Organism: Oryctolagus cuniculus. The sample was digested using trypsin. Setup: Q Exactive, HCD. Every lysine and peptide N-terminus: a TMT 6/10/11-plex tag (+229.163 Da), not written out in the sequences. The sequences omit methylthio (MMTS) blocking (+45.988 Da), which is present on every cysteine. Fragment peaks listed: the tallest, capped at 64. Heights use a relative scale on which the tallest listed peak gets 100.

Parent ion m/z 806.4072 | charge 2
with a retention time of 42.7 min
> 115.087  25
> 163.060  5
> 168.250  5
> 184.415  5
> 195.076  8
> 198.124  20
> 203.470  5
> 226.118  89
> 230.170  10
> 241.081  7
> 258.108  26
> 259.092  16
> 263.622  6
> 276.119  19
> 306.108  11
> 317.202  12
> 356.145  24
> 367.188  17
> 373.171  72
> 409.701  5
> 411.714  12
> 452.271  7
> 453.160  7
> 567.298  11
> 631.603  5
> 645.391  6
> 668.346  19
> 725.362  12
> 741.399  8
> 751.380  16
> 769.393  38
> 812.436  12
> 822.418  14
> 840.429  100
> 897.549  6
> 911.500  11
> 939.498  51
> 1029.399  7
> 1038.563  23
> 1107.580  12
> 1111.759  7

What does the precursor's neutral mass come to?
That works out to 1610.800 Da: (m/z − 1.00728) × 2.

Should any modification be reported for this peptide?
None to report.

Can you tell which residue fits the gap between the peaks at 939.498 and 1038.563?
The distance between the peaks is 99.065, which fits the residue mass of valine (V), 99.068.

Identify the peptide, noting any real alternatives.
SYSTTAVVSNPQE (confidence 99%)

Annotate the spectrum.
198.124 [internal PQ-CO], 226.118 [internal PQ], 230.170 [whole tag], 258.108 [y2-H2O], 259.092 [y2-NH3], 276.119 [y2], 317.202 [b1], 356.145 [y3-NH3], 373.171 [y3], 452.271 [a2], 567.298 [b3], 668.346 [b4], 741.399 [a5], 751.380 [b5-H2O], 769.393 [b5], 812.436 [a6], 822.418 [b6-H2O], 840.429 [b6], 911.500 [a7], 939.498 [b7], 1038.563 [b8], 1107.580 [b9-H2O]

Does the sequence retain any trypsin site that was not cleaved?
None were missed.

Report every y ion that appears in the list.
y2 and y3.

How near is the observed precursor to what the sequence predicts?
Theoretical m/z = 806.4068, thus error = +0.5 ppm.